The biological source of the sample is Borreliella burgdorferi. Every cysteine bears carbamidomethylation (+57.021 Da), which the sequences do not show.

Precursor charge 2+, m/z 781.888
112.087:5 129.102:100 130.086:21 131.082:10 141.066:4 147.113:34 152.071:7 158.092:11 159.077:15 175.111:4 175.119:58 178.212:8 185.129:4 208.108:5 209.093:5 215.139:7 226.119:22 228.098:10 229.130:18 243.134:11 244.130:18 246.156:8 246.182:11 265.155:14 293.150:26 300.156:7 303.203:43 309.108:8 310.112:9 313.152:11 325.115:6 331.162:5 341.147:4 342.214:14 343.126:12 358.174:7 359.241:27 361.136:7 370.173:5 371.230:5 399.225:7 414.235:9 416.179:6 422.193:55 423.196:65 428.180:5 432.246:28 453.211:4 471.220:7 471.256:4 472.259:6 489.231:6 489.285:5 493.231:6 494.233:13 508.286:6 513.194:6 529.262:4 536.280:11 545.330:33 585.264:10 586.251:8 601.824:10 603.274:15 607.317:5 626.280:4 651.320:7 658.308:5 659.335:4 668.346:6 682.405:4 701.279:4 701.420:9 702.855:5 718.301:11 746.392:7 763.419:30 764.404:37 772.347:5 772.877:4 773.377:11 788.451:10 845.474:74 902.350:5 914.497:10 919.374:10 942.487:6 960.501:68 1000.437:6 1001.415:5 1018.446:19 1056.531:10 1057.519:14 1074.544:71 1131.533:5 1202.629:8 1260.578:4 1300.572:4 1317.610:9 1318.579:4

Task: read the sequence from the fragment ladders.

The 2+ precursor at m/z 781.888 corresponds to a neutral mass of 1561.761 Da.

Reading the y ions from the C-terminus, with water plus a proton (19.018) as the start:
y1 147.113: +128.095 = K
y2 246.182: +99.069 = V
y3 303.203: +57.021 = G
y4 432.246: +129.043 = E
y5 545.330: +113.084 = L/I
y? 701.420: +156.090 = a gap, perhaps R, or G + V
y? 788.451: +87.031 = S
y? 845.474: +57.023 = G
y? 960.501: +115.027 = a gap consistent with D
y? 1074.544: +114.043 = N
y? 1202.629: +128.085 = K
The last y ion falls 360.14 short of MH+, which corresponds to an unassigned stretch

b ladder, starting at 1.007 for a proton, read from the N-terminus:
b2 159.077: +158.070 = a gap, perhaps A + S, or G + T
b4 361.136: +202.059 = a gap, perhaps A + M, or D + S
b5 489.231: +128.095 = K
b6 603.274: +114.043 = N
b7 718.301: +115.027 = a gap consistent with D
b? 919.374: +201.073 = a gap, perhaps N + S
b? 1018.446: +99.072 = V
b? 1131.533: +113.087 = L/I
b? 1260.578: +129.045 = E
Subtract the last b ion from the whole peptide (MH+, less water): 284.18 = a gap, perhaps K + R

The complement of y 701.420 lies 57.02 from b 919.374: G

Sequence with mass gaps: [gap 158.070][gap 202.059]KN[gap 115.027]GSGVLEGVK. Any L could be I.

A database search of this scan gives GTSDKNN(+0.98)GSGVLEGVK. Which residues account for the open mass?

The gap of 158.070 is GT, calculated 158.069.
The gap of 202.059 is SD, calculated 202.059.
The gap of 115.027 is N(+0.98), calculated 115.027.
The whole peptide comes to 1561.758 Da, against 1561.761 measured.

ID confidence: secure
Peak identities: 147.113 is y1 | 246.182 is y2 | 303.203 is y3 | 432.246 is y4 | 545.330 is y5 | 701.420 is y7 | 788.451 is y8 | 845.474 is y9 | 960.501 is y10 | 1074.544 is y11 | 1202.629 is y12 | 601.824 is y12 2+ | 659.335 is y13 2+ | 702.855 is y14 2+ | 159.077 is b2 | 361.136 is b4 | 489.231 is b5 | 603.274 is b6 | 718.301 is b7 | 919.374 is b10 | 1018.446 is b11 | 1131.533 is b12 | 1260.578 is b13 | 129.102 is y1-H2O | 130.086 is y1-NH3 | 414.235 is y4-H2O | 942.487 is y10-H2O | 1056.531 is y11-H2O | 1057.519 is y11-NH3 | 529.262 is y11-NH3 2+ | 141.066 is b2-H2O | 228.098 is b3-H2O | 343.126 is b4-H2O | 471.220 is b5-H2O | 585.264 is b6-H2O | 586.251 is b6-NH3 | 701.279 is b7-NH3 | 902.350 is b10-NH3 | 1000.437 is b11-H2O | 1001.415 is b11-NH3 | 1300.572 is b14-NH3 | 131.082 is a2 | 772.877 is prec-H2O 2+ | 773.377 is prec-NH3 2+ | 215.139 is internal LE-CO | 243.134 is internal LE | 244.130 is internal DK | 300.156 is internal LEG | 313.152 is internal SDK-H2O | 331.162 is internal SDK | 358.174 is internal DKN | 399.225 is internal GVLE